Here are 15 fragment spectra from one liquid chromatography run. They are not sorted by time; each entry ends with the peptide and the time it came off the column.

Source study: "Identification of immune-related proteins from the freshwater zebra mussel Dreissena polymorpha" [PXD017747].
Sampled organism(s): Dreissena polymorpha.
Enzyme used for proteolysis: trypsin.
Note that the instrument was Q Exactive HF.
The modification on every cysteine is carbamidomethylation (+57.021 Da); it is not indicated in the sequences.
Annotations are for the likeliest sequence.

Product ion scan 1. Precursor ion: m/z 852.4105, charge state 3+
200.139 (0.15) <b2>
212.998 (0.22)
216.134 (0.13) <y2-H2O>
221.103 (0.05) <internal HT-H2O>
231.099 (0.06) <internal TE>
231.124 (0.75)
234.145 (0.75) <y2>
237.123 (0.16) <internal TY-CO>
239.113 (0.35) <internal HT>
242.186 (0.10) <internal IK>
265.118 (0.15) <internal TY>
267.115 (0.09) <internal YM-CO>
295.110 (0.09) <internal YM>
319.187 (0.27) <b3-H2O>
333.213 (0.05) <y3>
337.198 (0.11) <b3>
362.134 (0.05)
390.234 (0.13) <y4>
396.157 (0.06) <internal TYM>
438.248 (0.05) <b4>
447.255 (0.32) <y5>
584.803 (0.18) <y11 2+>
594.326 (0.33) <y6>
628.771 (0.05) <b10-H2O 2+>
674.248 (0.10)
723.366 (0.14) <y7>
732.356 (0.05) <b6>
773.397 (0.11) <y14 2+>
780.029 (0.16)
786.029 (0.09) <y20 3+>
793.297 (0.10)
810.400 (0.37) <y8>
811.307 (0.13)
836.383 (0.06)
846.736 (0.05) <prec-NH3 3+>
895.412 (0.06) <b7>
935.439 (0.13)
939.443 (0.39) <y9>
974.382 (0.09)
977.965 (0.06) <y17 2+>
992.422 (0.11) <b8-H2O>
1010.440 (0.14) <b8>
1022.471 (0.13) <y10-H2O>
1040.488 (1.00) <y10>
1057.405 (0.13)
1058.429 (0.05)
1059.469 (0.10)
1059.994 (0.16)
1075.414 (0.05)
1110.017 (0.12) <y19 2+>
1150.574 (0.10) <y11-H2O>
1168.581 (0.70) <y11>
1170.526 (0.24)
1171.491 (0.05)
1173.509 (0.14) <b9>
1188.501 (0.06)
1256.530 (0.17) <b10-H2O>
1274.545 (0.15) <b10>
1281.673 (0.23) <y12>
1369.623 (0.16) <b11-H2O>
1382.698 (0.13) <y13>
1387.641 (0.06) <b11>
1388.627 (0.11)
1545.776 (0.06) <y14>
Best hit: AKHTYMYDYTIKTESEFGGVSK 0.99
tR = 50.2 min

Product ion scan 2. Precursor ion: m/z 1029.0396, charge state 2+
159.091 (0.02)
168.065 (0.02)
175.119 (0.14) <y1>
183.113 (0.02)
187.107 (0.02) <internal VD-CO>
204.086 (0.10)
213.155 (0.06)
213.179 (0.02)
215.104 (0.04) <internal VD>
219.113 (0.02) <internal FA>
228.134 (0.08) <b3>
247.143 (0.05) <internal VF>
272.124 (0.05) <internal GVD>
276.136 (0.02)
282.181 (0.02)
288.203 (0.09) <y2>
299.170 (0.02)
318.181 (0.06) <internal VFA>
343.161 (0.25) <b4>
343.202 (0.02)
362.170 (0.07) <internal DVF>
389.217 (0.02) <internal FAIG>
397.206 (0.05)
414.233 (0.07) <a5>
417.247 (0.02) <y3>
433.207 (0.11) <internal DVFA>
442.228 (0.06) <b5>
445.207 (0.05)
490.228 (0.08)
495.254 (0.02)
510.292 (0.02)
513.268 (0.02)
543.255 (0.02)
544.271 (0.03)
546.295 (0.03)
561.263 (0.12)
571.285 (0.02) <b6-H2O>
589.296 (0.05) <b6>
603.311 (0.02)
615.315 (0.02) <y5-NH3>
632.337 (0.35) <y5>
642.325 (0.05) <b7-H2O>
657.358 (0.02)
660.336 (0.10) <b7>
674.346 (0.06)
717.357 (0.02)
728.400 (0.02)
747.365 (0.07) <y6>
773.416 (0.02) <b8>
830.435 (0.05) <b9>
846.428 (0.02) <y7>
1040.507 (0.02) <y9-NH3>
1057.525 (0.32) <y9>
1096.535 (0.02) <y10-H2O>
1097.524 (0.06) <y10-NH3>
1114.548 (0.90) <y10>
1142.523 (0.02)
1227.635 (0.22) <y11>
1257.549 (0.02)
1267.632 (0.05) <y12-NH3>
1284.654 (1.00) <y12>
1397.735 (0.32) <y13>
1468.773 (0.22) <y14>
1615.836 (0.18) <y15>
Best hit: AGVDVFAIGIGPNVDSQELR 0.99
tR = 81.4 min

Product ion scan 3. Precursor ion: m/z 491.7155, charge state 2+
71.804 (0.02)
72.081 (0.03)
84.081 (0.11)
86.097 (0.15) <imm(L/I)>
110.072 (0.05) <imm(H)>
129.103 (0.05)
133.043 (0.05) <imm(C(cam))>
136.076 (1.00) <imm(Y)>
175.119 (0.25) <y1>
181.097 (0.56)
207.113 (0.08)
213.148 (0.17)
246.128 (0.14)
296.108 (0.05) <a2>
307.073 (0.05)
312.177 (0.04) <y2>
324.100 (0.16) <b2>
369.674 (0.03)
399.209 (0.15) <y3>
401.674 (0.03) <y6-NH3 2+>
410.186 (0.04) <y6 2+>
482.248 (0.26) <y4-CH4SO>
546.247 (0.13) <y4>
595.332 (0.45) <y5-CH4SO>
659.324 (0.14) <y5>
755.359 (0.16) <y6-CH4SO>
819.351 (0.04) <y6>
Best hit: YCLM[Oxidation]SHR 0.99
tR = 18.4 min

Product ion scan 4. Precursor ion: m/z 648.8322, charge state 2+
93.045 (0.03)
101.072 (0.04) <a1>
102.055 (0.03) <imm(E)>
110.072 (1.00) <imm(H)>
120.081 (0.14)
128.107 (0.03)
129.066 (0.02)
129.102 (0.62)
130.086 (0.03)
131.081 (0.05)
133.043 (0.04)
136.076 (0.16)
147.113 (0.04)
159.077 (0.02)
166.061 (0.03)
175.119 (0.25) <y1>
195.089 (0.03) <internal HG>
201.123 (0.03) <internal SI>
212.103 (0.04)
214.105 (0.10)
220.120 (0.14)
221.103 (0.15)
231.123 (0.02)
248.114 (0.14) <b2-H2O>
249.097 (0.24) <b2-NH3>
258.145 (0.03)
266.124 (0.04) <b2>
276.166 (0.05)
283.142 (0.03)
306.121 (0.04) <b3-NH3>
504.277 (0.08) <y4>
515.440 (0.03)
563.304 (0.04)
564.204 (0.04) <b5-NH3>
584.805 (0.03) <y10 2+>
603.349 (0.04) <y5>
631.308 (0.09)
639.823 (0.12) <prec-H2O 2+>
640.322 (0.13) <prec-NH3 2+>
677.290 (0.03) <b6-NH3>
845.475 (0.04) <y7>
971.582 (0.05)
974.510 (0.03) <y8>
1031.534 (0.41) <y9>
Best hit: QHGEELVSIER 0.99
tR = 36.3 min

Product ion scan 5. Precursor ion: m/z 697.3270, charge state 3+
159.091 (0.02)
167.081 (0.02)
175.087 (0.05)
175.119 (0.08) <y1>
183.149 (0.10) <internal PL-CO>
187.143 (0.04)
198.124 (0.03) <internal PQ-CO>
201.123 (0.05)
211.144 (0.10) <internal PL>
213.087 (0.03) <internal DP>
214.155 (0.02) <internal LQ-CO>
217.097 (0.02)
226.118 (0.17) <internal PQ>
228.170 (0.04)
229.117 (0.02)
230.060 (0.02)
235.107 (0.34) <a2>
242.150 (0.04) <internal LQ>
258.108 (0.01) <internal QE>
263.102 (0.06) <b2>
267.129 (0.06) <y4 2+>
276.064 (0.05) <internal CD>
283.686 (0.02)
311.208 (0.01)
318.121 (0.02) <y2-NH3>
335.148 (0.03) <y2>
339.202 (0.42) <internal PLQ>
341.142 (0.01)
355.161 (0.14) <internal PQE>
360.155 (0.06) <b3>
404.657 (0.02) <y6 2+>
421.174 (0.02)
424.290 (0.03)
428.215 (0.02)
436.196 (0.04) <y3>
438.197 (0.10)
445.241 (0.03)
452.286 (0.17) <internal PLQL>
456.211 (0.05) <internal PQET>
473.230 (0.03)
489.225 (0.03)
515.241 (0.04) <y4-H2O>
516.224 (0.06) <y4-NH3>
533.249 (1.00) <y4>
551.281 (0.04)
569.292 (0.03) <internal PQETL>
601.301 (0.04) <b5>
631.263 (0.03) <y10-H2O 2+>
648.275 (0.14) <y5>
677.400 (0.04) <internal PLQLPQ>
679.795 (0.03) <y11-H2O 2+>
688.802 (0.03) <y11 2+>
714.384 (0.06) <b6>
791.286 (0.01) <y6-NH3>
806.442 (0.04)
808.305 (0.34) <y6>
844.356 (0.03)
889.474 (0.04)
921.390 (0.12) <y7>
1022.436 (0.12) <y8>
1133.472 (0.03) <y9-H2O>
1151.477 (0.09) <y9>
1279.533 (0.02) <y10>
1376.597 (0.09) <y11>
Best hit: DFPLQLPQETLCDPTCR 0.99
tR = 81.2 min

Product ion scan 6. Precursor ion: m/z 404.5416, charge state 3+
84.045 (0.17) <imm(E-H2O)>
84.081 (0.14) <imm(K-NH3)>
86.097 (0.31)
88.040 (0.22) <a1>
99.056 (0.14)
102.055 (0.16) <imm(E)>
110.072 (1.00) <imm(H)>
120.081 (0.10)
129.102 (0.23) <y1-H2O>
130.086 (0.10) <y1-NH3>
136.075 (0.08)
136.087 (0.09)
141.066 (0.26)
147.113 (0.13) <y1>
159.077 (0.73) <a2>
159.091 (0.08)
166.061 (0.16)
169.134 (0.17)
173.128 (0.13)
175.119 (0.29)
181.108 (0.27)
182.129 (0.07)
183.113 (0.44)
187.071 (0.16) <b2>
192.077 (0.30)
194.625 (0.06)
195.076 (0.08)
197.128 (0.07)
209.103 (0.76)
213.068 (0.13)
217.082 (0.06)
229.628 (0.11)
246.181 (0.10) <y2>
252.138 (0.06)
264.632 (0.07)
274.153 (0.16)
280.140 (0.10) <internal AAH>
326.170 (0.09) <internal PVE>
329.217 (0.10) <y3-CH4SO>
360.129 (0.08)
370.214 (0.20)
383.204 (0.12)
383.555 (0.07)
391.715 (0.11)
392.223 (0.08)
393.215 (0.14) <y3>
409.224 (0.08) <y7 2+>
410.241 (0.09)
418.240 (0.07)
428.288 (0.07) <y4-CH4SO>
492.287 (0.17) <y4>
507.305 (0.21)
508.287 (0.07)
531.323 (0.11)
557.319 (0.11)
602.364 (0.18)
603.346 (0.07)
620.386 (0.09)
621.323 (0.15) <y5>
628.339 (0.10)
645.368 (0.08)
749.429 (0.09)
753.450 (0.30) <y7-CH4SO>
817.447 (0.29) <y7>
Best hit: DAAHPVEVM[Oxidation]VK 0.99
tR = 31.1 min

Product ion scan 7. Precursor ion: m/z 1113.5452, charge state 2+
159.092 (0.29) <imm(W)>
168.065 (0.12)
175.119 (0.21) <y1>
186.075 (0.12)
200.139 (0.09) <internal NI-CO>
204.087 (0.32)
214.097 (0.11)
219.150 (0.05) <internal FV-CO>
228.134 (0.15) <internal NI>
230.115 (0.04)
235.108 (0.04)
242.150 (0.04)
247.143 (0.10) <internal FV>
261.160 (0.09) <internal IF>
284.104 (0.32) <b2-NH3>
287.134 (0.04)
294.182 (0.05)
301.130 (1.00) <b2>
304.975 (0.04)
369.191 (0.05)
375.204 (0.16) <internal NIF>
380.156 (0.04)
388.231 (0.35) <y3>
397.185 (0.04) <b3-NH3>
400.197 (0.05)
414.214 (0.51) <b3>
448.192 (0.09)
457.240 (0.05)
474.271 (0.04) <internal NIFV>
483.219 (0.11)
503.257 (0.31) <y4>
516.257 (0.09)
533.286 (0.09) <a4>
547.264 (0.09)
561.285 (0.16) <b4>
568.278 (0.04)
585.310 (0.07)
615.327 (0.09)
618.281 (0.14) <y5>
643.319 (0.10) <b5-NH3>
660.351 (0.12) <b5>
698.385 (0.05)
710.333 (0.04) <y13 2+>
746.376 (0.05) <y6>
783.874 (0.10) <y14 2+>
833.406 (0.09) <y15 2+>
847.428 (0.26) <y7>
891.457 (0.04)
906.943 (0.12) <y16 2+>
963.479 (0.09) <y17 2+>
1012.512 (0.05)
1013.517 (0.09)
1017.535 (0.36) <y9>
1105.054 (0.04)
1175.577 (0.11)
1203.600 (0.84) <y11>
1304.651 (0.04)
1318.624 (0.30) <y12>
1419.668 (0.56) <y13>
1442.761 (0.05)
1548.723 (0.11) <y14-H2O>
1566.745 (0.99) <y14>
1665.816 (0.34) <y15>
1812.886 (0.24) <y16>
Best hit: WNIFVFTDGEGITKDDNVR 0.99
tR = 80.4 min

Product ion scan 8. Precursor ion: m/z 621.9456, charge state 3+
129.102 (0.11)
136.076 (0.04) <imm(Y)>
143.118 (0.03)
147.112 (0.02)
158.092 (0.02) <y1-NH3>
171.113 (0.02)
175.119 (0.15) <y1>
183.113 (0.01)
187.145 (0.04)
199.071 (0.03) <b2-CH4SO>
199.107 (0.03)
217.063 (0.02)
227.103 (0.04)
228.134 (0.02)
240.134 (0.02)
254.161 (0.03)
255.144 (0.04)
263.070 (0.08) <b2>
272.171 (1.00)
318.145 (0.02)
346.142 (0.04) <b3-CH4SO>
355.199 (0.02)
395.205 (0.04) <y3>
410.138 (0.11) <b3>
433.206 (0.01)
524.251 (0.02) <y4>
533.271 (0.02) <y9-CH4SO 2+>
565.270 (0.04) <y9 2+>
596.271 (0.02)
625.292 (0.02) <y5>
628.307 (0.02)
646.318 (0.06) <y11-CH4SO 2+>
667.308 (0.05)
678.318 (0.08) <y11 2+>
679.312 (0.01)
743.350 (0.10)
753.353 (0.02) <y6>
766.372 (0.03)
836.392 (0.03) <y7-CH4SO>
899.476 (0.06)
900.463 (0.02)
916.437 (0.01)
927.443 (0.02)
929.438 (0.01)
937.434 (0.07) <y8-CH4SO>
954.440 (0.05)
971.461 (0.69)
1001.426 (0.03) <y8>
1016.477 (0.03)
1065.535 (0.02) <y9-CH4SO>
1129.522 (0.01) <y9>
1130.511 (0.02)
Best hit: M[Oxidation]DFVPEKTM[Oxidation]QTEGYR 0.99
tR = 36.7 min

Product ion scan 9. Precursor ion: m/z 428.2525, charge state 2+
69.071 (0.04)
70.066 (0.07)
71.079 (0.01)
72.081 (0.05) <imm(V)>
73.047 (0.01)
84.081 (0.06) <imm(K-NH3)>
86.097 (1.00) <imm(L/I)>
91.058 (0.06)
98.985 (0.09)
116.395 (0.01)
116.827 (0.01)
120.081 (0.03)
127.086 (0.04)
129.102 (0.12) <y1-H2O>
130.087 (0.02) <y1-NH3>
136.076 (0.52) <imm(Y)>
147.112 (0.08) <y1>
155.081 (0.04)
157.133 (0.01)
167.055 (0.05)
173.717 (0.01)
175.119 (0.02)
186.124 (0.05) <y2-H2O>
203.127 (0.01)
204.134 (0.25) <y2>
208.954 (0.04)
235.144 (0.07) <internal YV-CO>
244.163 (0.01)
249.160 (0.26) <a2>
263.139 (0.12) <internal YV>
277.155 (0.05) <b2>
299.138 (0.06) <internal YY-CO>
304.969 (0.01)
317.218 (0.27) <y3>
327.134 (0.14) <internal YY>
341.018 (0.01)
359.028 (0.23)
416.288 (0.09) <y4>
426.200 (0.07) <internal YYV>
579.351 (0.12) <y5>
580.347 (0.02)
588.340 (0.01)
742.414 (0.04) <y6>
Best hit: IYYVIGK 0.99
tR = 50.3 min

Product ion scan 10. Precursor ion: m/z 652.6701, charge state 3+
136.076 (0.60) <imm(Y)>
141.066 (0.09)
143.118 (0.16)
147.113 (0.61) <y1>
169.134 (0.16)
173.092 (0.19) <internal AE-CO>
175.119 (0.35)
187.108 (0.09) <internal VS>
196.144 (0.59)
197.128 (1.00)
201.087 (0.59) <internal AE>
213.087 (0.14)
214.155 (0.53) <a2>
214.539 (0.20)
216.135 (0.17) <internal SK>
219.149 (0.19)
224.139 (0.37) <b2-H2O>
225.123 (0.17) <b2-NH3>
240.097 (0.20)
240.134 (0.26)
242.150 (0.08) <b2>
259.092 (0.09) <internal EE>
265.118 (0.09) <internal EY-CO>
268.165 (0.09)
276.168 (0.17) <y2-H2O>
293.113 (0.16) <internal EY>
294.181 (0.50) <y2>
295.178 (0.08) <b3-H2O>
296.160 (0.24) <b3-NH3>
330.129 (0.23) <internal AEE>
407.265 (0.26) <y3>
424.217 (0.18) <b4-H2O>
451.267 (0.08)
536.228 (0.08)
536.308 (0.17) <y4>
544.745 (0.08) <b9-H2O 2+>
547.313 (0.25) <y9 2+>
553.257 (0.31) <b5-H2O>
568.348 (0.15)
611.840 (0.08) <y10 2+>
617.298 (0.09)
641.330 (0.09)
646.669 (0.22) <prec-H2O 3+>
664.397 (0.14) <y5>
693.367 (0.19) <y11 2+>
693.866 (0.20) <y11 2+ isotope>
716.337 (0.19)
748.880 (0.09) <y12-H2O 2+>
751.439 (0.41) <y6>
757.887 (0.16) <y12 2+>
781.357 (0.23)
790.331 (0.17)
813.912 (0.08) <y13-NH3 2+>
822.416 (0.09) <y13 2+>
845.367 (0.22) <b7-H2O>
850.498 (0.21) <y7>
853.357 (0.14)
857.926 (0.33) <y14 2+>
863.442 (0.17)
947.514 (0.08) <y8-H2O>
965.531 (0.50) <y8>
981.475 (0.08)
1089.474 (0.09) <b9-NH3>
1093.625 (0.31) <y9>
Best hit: QLAEEYEKDVSKELFK 0.99
tR = 62.0 min

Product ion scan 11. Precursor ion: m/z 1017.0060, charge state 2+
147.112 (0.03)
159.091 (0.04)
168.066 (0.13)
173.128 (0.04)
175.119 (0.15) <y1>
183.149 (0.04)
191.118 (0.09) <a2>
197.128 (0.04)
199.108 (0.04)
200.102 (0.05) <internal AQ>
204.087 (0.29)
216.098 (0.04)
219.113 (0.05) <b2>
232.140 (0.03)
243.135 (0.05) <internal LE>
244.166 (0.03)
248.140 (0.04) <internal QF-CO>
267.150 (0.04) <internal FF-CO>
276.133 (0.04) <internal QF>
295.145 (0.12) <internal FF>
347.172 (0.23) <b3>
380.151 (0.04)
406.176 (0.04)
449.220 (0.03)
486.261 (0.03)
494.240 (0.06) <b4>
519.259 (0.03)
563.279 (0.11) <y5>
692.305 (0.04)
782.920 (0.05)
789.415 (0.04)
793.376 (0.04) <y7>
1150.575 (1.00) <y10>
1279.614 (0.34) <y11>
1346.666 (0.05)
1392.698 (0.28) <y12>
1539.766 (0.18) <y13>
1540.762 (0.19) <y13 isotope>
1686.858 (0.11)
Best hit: FAQFFLEPLFTESATER 0.99
tR = 88.4 min

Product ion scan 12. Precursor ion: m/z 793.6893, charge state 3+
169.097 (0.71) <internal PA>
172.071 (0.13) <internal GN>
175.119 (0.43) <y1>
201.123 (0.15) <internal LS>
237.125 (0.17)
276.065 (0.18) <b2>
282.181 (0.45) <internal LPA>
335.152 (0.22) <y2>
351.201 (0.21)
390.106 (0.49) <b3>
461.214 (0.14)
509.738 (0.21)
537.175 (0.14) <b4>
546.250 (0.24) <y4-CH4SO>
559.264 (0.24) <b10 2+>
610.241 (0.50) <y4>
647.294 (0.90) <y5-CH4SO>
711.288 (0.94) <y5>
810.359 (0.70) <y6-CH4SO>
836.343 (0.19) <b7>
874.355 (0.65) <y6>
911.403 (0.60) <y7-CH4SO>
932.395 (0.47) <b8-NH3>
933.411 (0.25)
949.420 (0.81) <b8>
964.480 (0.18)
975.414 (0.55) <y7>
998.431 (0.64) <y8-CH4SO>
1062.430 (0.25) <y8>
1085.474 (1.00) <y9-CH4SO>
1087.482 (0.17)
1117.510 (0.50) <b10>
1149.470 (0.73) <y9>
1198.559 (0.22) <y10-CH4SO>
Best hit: CDNFKGNLPALSSTYTQM[Oxidation]CR 0.99
tR = 55.8 min

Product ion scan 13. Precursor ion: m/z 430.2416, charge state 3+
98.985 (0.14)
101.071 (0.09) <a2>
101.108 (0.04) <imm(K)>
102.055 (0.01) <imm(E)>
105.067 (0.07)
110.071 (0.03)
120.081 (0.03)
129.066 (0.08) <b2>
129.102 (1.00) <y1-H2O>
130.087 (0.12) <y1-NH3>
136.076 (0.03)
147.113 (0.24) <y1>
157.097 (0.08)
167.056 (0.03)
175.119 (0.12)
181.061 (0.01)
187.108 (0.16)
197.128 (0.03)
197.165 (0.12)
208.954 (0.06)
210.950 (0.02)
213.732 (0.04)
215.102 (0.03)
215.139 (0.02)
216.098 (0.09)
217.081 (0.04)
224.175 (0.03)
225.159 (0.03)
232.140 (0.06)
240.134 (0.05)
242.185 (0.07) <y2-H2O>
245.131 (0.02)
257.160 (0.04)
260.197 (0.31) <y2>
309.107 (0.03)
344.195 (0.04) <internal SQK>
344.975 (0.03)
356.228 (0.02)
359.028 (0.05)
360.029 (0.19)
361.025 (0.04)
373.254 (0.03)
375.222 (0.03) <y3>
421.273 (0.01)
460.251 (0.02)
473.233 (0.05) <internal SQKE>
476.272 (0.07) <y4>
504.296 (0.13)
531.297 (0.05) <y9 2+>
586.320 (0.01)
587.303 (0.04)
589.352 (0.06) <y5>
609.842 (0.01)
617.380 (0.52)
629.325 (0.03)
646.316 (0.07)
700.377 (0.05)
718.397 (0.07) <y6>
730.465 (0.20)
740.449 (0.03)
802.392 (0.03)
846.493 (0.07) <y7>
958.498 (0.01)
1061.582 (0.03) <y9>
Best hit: AGVSQKEITDLK 0.99
tR = 33.5 min

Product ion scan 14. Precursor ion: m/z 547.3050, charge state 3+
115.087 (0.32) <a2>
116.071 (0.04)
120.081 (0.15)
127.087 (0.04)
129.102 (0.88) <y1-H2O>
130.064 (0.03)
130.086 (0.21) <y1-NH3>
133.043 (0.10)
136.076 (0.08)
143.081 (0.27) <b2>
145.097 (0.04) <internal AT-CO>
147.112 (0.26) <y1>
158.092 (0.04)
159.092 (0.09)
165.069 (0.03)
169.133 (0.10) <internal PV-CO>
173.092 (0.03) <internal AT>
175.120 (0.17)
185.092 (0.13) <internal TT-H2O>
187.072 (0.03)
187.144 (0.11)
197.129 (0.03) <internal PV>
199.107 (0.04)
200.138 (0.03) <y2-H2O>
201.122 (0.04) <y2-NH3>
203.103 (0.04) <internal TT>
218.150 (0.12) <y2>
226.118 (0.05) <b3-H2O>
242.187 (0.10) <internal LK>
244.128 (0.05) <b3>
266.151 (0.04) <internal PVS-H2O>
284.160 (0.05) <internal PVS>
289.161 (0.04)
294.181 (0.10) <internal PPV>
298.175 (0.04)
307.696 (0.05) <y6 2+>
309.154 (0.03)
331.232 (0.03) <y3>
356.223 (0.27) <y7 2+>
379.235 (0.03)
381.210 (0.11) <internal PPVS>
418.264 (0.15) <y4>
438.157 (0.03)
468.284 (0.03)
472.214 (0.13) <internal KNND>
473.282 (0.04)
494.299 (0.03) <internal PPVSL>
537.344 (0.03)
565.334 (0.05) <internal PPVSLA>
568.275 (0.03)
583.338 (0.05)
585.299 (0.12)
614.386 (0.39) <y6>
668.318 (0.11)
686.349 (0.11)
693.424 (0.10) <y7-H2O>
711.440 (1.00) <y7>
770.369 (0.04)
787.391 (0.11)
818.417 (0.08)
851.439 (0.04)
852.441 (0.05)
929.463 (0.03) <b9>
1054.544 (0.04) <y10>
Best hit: AATTLKNNDPPVSLAK 0.99
tR = 36.4 min

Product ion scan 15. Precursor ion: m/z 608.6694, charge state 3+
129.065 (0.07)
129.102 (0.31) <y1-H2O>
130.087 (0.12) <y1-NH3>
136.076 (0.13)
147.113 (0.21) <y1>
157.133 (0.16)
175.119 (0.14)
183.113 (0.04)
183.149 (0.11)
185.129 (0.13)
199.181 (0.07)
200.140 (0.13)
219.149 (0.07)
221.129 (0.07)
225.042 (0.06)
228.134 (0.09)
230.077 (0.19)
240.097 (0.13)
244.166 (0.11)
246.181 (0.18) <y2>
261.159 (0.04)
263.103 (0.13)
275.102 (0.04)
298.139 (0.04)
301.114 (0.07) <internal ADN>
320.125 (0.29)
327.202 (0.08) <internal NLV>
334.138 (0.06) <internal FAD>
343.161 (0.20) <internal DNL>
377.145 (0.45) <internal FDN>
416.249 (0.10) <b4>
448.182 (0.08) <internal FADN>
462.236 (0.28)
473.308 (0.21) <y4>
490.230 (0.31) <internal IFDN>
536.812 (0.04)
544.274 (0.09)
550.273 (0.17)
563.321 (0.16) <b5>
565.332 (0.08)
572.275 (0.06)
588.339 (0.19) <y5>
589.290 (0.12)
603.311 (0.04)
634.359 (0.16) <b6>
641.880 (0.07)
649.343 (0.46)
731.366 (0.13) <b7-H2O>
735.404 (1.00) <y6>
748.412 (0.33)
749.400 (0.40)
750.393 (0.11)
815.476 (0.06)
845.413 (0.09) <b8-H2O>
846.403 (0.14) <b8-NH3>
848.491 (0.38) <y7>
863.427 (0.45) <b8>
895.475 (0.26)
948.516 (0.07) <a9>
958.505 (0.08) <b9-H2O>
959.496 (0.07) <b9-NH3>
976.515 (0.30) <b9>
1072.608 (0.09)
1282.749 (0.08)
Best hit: KTSVFADNLIFDNLVK 0.99
tR = 78.6 min